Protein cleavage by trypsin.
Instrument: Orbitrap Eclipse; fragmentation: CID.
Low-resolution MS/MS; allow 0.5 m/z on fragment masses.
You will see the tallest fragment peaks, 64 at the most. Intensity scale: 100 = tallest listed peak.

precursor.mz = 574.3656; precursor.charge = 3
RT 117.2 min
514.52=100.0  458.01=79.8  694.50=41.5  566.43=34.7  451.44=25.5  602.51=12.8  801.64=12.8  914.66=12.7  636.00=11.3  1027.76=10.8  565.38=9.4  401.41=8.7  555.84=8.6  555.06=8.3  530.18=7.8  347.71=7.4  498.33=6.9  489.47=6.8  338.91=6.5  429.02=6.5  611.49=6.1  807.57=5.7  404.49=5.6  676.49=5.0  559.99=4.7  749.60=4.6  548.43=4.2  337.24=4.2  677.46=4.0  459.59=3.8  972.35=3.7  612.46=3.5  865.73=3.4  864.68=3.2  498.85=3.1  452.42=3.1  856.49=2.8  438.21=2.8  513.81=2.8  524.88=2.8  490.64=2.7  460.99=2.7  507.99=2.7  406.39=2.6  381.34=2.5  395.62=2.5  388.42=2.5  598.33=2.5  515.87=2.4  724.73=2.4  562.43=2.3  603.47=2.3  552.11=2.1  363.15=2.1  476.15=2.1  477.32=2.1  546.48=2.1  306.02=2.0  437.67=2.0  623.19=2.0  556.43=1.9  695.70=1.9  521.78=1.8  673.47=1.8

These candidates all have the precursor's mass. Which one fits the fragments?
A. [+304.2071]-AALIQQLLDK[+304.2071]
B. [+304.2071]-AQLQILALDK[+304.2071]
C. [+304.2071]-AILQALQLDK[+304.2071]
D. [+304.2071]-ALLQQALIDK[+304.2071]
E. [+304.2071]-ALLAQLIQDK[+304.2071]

Answer E: [+304.2071]-ALLAQLIQDK[+304.2071]. For the b and y ions, the match counts are 7 for A, 3 for B, 11 for C, 6 for D and 15 for E.

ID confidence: 0.99
Interpreted peaks: b5 2+ = 401.41, y1 = 451.44, y1 13C = 452.42, b6 2+ = 458.01, y5 2+ = 460.99, b2 = 489.47, b2 13C = 490.64, b7 2+ = 514.52, y6 2+ = 524.88, y2-H2O = 548.43, y2 = 566.43, b3 = 602.51, b3 13C = 603.47, b9 2+ = 636.00, y3-H2O = 676.49, y3 = 694.50, b5 = 801.64, y4 = 807.57, b6 = 914.66, b7 = 1027.76